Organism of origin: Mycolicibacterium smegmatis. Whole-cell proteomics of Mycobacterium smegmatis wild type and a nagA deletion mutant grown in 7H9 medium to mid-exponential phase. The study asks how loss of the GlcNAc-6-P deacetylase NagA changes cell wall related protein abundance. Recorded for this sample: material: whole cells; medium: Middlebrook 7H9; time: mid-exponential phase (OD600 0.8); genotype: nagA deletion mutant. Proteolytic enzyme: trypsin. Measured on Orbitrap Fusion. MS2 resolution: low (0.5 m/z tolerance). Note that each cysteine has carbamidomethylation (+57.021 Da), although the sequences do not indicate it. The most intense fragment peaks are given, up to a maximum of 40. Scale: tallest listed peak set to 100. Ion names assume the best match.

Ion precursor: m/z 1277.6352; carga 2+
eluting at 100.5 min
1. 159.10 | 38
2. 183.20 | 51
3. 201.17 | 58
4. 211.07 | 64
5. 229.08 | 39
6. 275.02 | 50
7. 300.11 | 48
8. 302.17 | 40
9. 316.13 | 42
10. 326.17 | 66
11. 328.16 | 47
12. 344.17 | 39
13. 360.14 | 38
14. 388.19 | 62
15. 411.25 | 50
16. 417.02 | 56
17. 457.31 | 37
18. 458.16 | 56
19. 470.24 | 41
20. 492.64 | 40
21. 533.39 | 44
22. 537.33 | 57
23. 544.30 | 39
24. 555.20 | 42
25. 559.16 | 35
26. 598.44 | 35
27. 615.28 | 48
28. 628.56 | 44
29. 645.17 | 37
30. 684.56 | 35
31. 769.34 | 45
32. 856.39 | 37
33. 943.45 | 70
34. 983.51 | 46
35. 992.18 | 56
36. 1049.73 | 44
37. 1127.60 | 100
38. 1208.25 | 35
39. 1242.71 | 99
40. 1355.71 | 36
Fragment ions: a2 201.17, b2-18 211.07, b2 229.08, a3 316.13, b3-18 326.17, b3 344.17, b4 457.31, y5 533.39, b5 544.30, b8-18 769.34, y8 856.39, y9 943.45, b10-18 983.51, y21^2+ 1049.73, y11 1127.60, y12 1242.71, y13 1355.71
Best hit: EVDLSGADVDVVIDLASGEHSATVR (good, 90%)
Precursor error: +0.0 ppm; Share of listed intensity explained: 47%; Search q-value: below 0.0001; Protein's organism: Mycolicibacterium smegmatis; Order not fixed by the main ion series: E1-V2, G6-V12, L15-A16, G18-H20, S21-R25